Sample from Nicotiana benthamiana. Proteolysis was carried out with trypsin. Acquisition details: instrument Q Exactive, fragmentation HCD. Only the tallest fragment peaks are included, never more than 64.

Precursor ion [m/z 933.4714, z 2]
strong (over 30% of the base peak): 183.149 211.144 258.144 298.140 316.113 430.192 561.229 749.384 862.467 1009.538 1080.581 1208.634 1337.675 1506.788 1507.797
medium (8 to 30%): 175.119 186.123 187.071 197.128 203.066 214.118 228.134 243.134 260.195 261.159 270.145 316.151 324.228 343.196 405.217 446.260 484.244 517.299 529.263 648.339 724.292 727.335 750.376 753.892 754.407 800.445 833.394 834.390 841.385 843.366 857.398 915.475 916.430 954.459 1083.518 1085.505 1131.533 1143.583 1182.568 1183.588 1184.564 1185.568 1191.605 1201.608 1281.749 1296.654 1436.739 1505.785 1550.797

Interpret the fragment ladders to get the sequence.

The uncharged mass of the precursor at m/z 933.4714 (2+) is 1864.928 Da.

Take water plus a proton (19.018) as the start and read the y series from the C-terminus:
y2 260.195: +241.177 = a mass that would fit K + L/I
y ion 446.260: +186.065 = a mass that would fit W, or A + D, or E + G
y ion 517.299: +71.039 = A
y ion 648.339: +131.040 = M
y ion 749.384: +101.045 = T
y ion 862.467: +113.083 = L/I
y ion 1009.538: +147.071 = F
y ion 1080.581: +71.043 = A
y ion 1208.634: +128.053 = Q
y ion 1337.675: +129.041 = E
y ion 1436.739: +99.064 = V
y ion 1550.797: +114.058 = N
Delta mass, final y ion to intact peptide (MH+): 315.14 = a mass that would fit E + W

b ions: N-terminus first, starting mass one proton (1.007):
b2 203.066: +202.059 = a mass that would fit A + M, or D + S
b3 316.151: +113.085 = L/I
b4 430.192: +114.041 = N
b5 529.263: +99.071 = V
b ion 857.398: +328.135 = residues not identified by this step

Reading, N- to C-terminus: [gap 202.059]LNVEQAFLTMA[gap 186.065][gap 241.177] (unresolved stretches are given as masses). L stands for leucine or isoleucine, which have the same mass.

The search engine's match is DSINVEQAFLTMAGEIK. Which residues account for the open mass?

The gap of 202.059 is DS, calculated 202.059.
The gap of 186.065 is GE, calculated 186.064.
The gap of 241.177 is IK, calculated 241.179.
Calculated mass 1864.924 Da; observed 1864.928 Da.

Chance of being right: 99%
Assignments: 186.123 [NV-CO internal], 187.071 [GE internal], 203.066 [b2], 214.118 [NV internal], 228.134 [IN internal], 243.134 [EI internal], 260.195 [y2], 261.159 [FL internal], 298.140 [b3-H2O], 316.151 [b3], 430.192 [b4], 446.260 [y4], 517.299 [y5], 529.263 [b5], 648.339 [y6], 749.384 [y7], 857.398 [b8], 862.467 [y8], 1009.538 [y9], 1080.581 [y10], 1191.605 [y11-NH3], 1208.634 [y11], 1337.675 [y12], 1436.739 [y13], 1550.797 [y14]